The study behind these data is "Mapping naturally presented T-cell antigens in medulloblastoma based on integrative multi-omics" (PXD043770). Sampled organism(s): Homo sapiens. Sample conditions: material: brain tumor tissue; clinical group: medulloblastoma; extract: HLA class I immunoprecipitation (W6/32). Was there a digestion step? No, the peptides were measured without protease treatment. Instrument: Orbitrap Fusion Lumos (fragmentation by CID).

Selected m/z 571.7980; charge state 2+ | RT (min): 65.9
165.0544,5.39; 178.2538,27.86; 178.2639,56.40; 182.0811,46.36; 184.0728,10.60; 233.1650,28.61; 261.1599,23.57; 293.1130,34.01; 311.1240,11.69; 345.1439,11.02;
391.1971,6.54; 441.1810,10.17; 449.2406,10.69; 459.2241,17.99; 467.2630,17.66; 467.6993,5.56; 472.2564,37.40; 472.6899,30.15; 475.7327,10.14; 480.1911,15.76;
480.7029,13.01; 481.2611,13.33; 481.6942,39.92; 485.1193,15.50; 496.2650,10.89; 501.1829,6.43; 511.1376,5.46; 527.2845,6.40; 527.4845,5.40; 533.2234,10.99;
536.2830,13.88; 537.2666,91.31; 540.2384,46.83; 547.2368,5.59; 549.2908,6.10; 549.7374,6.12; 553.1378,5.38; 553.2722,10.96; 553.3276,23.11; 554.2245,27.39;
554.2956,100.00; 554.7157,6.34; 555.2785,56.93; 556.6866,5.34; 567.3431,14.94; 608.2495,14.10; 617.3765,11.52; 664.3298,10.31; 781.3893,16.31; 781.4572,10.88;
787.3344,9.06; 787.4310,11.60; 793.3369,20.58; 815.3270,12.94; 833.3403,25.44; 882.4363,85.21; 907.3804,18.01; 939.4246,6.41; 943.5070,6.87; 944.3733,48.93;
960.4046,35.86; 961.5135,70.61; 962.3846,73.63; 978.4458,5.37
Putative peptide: FLTSVHLYY (high)
Formula: C57H79N11O14
Error: +0.6 ppm
Intensity explained: 24%
Species: Homo sapiens
Observed mass: 1141.581 Da
Identified fragments: 182.0811 y1, 345.1439 y2, 781.3893 y6, 391.1971 y6^2+, 882.4363 y7, 261.1599 b2, 449.2406 b4, 961.5135 b8, 481.2611 b8^2+, 943.5070 b8-H2O, 472.2564 b8-H2O^2+, 233.1650 a2
Likely also present: SLSTFQQM(+15.99)W, charge 2, m/z 572.26; its peaks: 480.1911 y3, 608.2495 y4, 664.3298 b6, 939.4246 b8